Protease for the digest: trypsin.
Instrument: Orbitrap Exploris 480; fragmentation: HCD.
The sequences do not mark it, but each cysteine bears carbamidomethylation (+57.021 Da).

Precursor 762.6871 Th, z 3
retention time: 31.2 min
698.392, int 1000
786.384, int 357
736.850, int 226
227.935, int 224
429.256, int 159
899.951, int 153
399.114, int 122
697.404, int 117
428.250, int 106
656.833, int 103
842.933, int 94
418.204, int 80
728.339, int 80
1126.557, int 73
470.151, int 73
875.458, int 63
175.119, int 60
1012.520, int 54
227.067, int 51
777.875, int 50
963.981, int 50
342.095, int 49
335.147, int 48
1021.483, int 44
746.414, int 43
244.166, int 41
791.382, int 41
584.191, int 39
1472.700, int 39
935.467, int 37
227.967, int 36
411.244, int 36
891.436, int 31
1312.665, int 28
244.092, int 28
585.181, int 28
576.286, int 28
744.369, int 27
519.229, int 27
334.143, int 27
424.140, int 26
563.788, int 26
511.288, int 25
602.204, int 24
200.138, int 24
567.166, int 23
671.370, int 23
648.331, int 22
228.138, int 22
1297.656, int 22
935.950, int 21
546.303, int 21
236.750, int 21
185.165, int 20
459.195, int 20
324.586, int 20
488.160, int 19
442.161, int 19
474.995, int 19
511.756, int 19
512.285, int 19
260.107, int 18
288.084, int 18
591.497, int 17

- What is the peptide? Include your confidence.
  EDDGANIVCSVNHESLKGADR
Confidence in the match: high

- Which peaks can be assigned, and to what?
  y1 (175.119); y4 (418.204); y5 (546.303); y7 (746.414); y8 (875.458); y9 (1012.520); y10 (1126.557); y10²⁺ (563.788); y12 (1312.665); y12²⁺ (656.833); y13 (1472.700); y13²⁺ (736.850); y14²⁺ (786.384); y15²⁺ (842.933); y16²⁺ (899.951); y17²⁺ (935.467); y18²⁺ (963.981); y19²⁺ (1021.483); b5 (488.160); b6 (602.204); y12-NH3²⁺ (648.331); y13-NH3²⁺ (728.339); y14-NH3²⁺ (777.875); y16-NH3²⁺ (891.436); b2-H2O (227.067); b3-H2O (342.095); b4-H2O (399.114); b5-H2O (470.151); b6-H2O (584.191); b6-NH3 (585.181); int(DGA) (244.092); int(VC) (260.107); int(DDG) (288.084)

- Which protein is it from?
  Cell adhesion molecule 3 (Cadm3, Q99N28, Mus musculus), residues 199 to 219.

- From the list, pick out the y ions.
  y1, y4, y5, y7, y8, y9, y10, y12, y13, y14, y15, y16, y17, y18 and y19.

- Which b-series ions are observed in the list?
  b5 and b6.

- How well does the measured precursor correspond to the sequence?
  The m/z should be 762.6854 in theory, so the error is +2.3 ppm.